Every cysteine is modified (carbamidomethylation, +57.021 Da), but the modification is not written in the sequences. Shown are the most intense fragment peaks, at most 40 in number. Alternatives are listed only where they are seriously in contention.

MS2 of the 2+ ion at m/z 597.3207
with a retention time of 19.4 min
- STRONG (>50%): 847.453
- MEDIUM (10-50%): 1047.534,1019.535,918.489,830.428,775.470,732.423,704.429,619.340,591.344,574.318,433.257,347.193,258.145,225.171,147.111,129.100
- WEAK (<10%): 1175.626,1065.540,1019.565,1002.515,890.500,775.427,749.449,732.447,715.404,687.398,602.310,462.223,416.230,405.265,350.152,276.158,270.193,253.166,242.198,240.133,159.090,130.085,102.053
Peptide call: RLYWIDAEK
Match confidence: 99%
Molecular formula: C56H84N14O15
Theoretical neutral mass: 1192.6241 Da
Precursor mass error: +2.3 ppm
Explained intensity: 82%
Cleavages seen: 7 of 8
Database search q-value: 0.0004
Measured neutral mass: 1192.627 Da
Order taken from the database: R1-L2
Annotated peaks: 147.111: y1 | 276.158: y2 | 347.193: y3 | 462.223: y4 | 270.193: b2 | 433.257: b3 | 619.340: b4 | 732.423: b5 | 847.453: b6 | 918.489: b7 | 1047.534: b8 | 130.085: y1-NH3 | 258.145: y2-H2O | 1019.535: y8-H2O | 253.166: b2-NH3 | 416.230: b3-NH3 | 602.310: b4-NH3 | 715.404: b5-NH3 | 830.428: b6-NH3 | 242.198: a2 | 405.265: a3 | 591.344: a4 | 704.429: a5 | 890.500: a7 | 350.152: YW internal | 159.090: W immonium

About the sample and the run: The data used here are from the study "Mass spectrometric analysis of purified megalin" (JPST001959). The specimen is from Rattus rattus. The sample: extract: purified megalin with co-purified proteins. Digestion was done with trypsin. Spectra were acquired on TripleTOF 5600.